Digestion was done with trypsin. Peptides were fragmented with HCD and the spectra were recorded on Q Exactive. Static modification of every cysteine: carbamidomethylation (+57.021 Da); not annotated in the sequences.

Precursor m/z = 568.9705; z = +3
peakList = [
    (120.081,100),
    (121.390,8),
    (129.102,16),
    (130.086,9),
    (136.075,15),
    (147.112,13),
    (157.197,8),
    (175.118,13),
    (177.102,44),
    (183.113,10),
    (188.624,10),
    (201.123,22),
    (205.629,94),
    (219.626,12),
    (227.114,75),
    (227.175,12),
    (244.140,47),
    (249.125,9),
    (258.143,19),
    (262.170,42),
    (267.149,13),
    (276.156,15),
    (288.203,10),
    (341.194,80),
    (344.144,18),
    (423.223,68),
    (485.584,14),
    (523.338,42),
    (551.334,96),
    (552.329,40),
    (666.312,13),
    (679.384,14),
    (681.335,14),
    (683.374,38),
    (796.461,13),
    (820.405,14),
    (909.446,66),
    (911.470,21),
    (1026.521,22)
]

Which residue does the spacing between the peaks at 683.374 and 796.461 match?
The gap amounts to 113.087; the matching residue is leucine or isoleucine (L/I) at residue mass 113.084.

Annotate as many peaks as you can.
120.081: imm F
551.334: b5
341.194: b3
227.114: b2-NH3
423.223: y3
909.446: b8
244.140: b2
523.338: a5
683.374: y5
1026.521: y8
911.470: y7
258.143: y2-H2O
344.144: DDL internal
129.102: y1-H2O
276.156: y2
679.384: b6
796.461: y6
666.312: PPLQDD internal
147.112: y1
227.175: LL internal
219.626: b4++
130.086: y1-NH3

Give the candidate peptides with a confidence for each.
SRPPLQDDLLFFEK, almost certain, 99%

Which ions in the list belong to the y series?
y1, y2, y3, y5, y6, y7 and y8.

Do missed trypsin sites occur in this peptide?
None were missed.

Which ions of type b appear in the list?
b2, b3, b4, b5, b6 and b8.

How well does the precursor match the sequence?
Taking 568.9700 as the calculated m/z, the error equals +0.8 ppm.